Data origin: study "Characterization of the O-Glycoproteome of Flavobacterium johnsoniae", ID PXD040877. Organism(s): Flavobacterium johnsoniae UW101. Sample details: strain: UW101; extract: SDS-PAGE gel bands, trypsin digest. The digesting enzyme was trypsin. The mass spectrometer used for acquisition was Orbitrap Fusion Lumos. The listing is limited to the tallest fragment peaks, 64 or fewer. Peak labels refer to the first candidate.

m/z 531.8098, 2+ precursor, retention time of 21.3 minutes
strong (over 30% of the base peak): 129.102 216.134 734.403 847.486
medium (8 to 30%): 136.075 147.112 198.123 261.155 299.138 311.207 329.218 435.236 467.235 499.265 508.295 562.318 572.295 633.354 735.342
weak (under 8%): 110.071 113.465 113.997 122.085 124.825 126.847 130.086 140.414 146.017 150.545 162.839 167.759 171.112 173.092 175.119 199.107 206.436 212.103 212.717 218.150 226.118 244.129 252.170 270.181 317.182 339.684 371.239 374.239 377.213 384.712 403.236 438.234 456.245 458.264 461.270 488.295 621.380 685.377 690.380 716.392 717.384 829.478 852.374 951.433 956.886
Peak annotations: 129.102 is y1-18, 734.403 is y7, 847.486 is y8, 216.134 is b2, 329.218 is b3, 261.155 is y2, 311.207 is b3-18, 633.354 is y6, 198.123 is b2-18, 562.318 is y5, 147.112 is y1, 488.295 is y9^2, 829.478 is y8-18, 716.392 is y7-18, 374.239 is y3, 461.270 is y4, 244.129 is y2-17, 173.092 is int TA, 199.107 is b2-17, 130.086 is y1-17, 317.182 is y6^2
Likeliest peptide: SKITATSLNK, probability 0.99
Formula: C45H83N13O16
From protein: ABC transporter related (Fjoh_2815, A5FG40)
Residues: 12-21
Taxon: Flavobacterium johnsoniae